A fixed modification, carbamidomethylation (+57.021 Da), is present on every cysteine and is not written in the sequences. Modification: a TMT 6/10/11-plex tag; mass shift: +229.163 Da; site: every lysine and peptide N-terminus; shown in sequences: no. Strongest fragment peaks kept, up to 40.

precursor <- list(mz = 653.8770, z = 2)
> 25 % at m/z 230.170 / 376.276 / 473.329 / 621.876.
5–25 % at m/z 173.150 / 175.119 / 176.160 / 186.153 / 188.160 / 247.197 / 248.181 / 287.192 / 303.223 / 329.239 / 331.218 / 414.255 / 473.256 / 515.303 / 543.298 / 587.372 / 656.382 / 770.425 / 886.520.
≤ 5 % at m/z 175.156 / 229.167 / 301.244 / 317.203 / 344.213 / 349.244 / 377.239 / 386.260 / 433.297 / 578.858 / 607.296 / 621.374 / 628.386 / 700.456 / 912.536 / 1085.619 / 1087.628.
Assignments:
y1 376.276
y2 473.329
y3 587.372
y4 700.456
b1 331.218
b3 607.296
y6-CH4SO 912.536
b2-CH4SO 414.255
b3-CH4SO 543.298
b4-CH4SO 656.382
b5-CH4SO 770.425
a1 303.223
prec-CH4SO^2 621.876
whole tag 230.170
Suggested sequence: TM[+15.9949]EINPK
Conf.: very strong, 99%
Modified residues: oxidation on M2; Formula: C51[13C]8H101N11[15N]2O17S; Mass error: +2.0 ppm; Cleavages seen: 5 of 6; Observed mass: 1305.739 Da; Order not shown by the fragments: M2-E3

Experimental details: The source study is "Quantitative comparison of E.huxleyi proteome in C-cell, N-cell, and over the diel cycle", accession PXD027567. Sample source (organism): Emiliania huxleyi. Cells sonicated in SDS buffer, FASP/on-filter tryptic digest, TMT labelling, C18 desalting; nanoLC (EASY-nLC 1000, C18, 4 h gradient) on Q Exactive HF. Enzymatic digestion was performed using trypsin. Acquired on Q Exactive HF with HCD.